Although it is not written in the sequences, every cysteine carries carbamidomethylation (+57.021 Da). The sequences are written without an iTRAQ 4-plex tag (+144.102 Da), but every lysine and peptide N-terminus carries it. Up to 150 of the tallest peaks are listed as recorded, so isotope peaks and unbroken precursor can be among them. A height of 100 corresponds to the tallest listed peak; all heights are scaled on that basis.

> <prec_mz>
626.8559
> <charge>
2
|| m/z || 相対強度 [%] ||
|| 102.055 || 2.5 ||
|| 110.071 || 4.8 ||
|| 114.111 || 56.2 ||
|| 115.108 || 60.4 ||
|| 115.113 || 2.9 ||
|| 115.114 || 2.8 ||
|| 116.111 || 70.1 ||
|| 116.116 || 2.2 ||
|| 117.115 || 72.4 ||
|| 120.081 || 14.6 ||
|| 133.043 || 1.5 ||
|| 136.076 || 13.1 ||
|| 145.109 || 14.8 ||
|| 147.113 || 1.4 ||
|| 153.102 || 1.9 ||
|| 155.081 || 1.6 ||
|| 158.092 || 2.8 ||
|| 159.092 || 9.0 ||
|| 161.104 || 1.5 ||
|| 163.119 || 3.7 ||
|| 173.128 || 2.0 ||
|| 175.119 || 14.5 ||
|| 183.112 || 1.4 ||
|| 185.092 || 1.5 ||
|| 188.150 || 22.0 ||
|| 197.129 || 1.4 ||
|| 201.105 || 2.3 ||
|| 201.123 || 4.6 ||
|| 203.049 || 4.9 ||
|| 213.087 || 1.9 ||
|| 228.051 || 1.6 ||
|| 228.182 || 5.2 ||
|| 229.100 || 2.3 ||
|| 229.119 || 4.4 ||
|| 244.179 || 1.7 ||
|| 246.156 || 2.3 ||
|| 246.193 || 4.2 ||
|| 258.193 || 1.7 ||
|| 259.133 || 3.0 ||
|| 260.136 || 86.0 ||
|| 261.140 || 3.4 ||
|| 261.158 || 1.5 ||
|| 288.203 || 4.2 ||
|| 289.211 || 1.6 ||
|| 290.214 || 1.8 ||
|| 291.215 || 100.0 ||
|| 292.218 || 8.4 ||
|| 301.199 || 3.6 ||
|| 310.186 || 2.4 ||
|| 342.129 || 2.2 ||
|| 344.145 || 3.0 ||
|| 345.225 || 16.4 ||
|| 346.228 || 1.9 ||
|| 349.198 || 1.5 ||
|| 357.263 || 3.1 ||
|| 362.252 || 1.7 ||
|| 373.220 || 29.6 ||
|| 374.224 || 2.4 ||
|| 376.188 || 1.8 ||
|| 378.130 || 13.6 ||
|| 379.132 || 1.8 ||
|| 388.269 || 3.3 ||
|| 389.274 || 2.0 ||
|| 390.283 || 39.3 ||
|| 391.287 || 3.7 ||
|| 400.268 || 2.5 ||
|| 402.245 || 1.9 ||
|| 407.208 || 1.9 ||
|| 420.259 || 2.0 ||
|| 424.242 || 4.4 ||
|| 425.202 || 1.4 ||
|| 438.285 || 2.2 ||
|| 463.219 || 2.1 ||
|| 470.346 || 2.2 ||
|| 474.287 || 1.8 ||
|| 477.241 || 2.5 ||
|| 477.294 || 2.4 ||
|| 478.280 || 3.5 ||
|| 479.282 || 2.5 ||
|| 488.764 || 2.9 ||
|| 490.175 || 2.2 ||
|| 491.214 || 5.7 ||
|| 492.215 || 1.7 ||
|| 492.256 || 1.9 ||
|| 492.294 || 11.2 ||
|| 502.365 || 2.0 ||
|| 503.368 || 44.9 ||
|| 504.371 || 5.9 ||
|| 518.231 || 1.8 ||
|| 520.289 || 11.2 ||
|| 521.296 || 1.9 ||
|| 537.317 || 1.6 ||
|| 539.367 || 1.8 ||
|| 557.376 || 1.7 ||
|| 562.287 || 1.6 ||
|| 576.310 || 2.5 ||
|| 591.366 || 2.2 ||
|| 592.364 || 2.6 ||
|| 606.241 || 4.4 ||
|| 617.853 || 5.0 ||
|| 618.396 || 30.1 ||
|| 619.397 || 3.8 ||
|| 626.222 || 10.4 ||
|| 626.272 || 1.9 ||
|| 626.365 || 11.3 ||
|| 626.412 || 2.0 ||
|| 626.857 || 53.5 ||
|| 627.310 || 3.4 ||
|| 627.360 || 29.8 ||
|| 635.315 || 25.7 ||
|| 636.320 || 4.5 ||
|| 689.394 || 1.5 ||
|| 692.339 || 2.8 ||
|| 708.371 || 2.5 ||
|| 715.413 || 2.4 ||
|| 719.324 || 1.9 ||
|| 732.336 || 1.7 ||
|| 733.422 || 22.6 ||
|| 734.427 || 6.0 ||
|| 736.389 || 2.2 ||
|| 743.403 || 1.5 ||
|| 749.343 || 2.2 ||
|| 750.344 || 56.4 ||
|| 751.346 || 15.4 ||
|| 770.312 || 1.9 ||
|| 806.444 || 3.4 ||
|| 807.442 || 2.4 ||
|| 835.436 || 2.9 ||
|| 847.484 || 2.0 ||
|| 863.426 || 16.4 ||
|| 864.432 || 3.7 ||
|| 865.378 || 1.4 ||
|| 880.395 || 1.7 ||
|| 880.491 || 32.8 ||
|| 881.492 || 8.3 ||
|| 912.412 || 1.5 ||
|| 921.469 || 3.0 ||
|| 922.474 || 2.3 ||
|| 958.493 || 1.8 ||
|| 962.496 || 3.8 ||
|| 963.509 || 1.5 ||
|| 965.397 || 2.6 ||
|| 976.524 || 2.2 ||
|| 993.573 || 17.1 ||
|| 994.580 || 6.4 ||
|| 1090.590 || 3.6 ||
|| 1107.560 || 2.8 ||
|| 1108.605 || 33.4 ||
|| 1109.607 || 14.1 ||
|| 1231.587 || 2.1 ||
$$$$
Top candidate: DIFDDLVK (99%)
Modifications: only the fixed ones; Molecular formula: C52[13C]6H93N11[15N]2O17; Backbone bonds with an ion: 7 of 7; Taxon: Mus musculus; Measured neutral mass: 1251.697 Da
Annotation: y1 (291.215), b1 (260.136), reporter ion (117.115), reporter ion (116.111), reporter ion (115.108), b5 (750.344), reporter ion (114.111), p^2 (626.857), y3 (503.368), y2 (390.283), y6 (880.491), y4 (618.396), p^2+i (627.360), b2 (373.220), b4 (635.315), y5 (733.422), y7 (993.573), a2 (345.225), b6 (863.426), b5+i (751.346), whole tag (145.109), Imm-F (120.081), internal FDD (378.130), a3 (492.294), b3 (520.289), y1+i (292.218), y6+i (881.492), y7+i (994.580), y5+i (734.427), y3+i (504.371), internal IFDD (491.214), p-H2O^2 (617.853), internal DL-CO (201.123), b4+i (636.320), internal DL (229.119), b7 (962.496), y4+i (619.397), y2+i (391.287), b6+i (864.432), b1+i (261.140), internal DDL (344.145), a6 (835.436), reporter ion (115.113), reporter ion (115.114), b2+i (374.224), y5-H2O (715.413), reporter ion (116.116), b3+i (521.296), a2+i (346.228), internal FDD+i (379.132), internal IFD (376.188), internal IFDD+i (492.215), b5-H2O (732.336), internal IF (261.158)

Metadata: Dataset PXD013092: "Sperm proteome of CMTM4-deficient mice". The sample was taken from Mus musculus. Recorded for this sample: material: sperm; itraq mix: Cmtm4 knockout and wild type. The digesting enzyme was trypsin. Run on Q Exactive.